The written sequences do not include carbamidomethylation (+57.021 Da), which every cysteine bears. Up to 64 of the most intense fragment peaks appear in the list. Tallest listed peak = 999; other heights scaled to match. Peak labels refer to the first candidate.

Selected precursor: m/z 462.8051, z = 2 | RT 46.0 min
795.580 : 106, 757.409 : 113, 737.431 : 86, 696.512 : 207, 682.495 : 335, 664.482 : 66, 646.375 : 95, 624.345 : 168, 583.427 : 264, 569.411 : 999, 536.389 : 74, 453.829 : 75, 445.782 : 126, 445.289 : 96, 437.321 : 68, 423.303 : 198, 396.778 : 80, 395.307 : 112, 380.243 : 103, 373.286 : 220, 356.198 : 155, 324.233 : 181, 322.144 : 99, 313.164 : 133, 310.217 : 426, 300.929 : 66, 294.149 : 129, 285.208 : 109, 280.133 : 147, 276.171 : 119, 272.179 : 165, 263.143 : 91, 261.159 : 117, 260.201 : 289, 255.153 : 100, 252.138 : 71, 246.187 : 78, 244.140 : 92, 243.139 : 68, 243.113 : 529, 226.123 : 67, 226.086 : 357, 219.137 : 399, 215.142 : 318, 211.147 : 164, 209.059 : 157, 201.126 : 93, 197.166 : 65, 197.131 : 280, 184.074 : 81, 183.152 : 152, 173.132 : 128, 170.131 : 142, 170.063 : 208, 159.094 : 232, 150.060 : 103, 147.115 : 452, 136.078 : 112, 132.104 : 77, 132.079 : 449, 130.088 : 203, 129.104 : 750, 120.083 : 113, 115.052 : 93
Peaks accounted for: {"147.115": "y1 +K", "260.201": "y2 +I", "373.286": "y3 +I", "569.411": "y5 +PV", "285.208": "y5++", "682.495": "y6 +L", "243.113": "b2 +NQ", "356.198": "b3 +L", "129.104": "y1-H2O", "130.088": "y1-NH3", "226.086": "b2-NH3", "310.217": "internal-LPV", "423.303": "internal-LPVI"}
Possible peptides:
  NQLPVIIK (prob. 0.99)
Modified residues: none
Formula: C43H77N11O11
Precursor mass error: +16.5 ppm
Intensity explained: 42%
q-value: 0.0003
Order not fixed by the main ion series: N1-Q2, P4-V5
Probably co-isolated: KVIPLLLK, 2+, precursor 462.34. Ions: y5 583.427, b6 664.482, y6 696.512, y7 795.580

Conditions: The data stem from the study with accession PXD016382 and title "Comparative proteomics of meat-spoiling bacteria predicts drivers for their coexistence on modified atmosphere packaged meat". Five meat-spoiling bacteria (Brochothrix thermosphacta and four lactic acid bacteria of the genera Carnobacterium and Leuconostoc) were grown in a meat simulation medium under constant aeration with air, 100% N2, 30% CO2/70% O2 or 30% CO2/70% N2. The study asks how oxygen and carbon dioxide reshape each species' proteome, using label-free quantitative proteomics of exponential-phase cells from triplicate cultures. The sample: material: bacterial cells; medium: meat simulation medium; time: exponential growth phase. Proteins were cut into peptides with trypsin. Mass spectrometer Q Exactive HF-X, fragmentation HCD.